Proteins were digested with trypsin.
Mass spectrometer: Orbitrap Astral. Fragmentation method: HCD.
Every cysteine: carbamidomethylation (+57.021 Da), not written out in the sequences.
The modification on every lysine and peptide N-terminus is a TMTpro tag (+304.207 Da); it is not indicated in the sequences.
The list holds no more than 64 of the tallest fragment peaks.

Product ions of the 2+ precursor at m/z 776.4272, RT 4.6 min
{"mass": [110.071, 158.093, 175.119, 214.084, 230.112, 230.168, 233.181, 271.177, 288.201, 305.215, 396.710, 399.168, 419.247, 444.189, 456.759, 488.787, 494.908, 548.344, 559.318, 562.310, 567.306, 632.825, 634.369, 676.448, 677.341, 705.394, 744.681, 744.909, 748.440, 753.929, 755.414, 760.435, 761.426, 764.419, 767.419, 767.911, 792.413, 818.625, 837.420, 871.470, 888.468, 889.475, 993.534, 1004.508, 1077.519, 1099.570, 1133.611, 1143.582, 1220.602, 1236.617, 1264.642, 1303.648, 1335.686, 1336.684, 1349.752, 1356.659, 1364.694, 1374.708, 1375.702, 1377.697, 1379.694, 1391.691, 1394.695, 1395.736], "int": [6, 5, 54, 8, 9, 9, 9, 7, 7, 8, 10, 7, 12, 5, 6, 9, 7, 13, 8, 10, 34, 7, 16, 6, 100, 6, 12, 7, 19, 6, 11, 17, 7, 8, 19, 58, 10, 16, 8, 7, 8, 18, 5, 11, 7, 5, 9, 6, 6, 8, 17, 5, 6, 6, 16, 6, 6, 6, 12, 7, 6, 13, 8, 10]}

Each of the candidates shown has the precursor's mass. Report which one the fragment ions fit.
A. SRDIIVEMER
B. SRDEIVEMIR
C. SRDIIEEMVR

Candidate B. The matched b and y ions number 4 for A, 12 for B and 4 for C.

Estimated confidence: 99%
Ion assignments: y1 175.12, y2 288.20, y3 419.25, y6 760.44, y7 889.48, y8 1004.51, b2 548.34, b4 792.41, b7 1133.61, b7^2+ 567.31, b8 1264.64, b8^2+ 632.83, y1-NH3 158.09, y2-NH3 271.18, y7-H2O 871.47, y9-NH3 1143.58, b5-NH3 888.47, a4 764.42, precursor-H2O^2+ 767.42, precursor-NH3^2+ 767.91, tag ion 305.22